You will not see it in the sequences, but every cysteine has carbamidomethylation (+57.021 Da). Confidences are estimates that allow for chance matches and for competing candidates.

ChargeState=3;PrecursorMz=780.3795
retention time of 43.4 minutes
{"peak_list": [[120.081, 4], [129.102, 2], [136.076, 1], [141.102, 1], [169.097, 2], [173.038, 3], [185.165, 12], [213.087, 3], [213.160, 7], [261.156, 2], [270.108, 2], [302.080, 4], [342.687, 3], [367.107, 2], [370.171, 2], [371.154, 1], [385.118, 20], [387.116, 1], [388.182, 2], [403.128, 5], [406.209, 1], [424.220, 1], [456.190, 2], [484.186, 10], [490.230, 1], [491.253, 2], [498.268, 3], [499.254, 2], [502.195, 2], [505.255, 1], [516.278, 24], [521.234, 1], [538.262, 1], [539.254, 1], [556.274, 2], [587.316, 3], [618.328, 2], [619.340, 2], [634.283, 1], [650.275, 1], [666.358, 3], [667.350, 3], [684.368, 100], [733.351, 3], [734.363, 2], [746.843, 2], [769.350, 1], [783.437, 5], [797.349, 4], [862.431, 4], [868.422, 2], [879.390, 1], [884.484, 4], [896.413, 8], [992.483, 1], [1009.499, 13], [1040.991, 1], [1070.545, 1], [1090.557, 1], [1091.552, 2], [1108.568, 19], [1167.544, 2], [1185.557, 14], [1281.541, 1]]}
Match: VIYDKDQFVCGETVPAPSANK with an M+1 precursor
ID confidence: probable, 90%
Mods: only the fixed ones
Calculated monoisotopic mass: 2337.1311 Da
Explained intensity: 68%
Protein: Diphthamide biosynthesis protein 3 (DPH3, Q96FX2)
Order taken from the database: V1-I2, Y3-D4, D6-Q7, G11-E12, P17-A19, N20-K21
Assigned peaks: 261.156 [y2]; 516.278 [y5]; 587.316 [y6]; 684.368 [y7]; 342.687 [y7²⁺]; 783.437 [y8]; 884.484 [y9]; 1070.545 [y11]; 213.160 [b2]; 491.253 [b4]; 619.340 [b5]; 862.431 [b7]; 1009.499 [b8]; 505.255 [b8²⁺]; 1108.568 [b9]; 129.102 [y1-H2O]; 498.268 [y5-H2O]; 499.254 [y5-NH3]; 666.358 [y7-H2O]; 1090.557 [b9-H2O]; 769.350 [b13-H2O²⁺]; 185.165 [a2]; 141.102 [int(PA-CO)]; 169.097 [int(PA)]; 370.171 [int(PSAN)]; 424.220 [int(PAPSA)]; 490.230 [int(DQFV)]; 538.262 [int(PAPSAN)]; 120.081 [imm(F)]; 136.076 [imm(Y)]; 1091.552 [b9-H2O M+1]

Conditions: Sample organism: Homo sapiens. Enzymatic digestion was performed using trypsin. Fragmentation by HCD.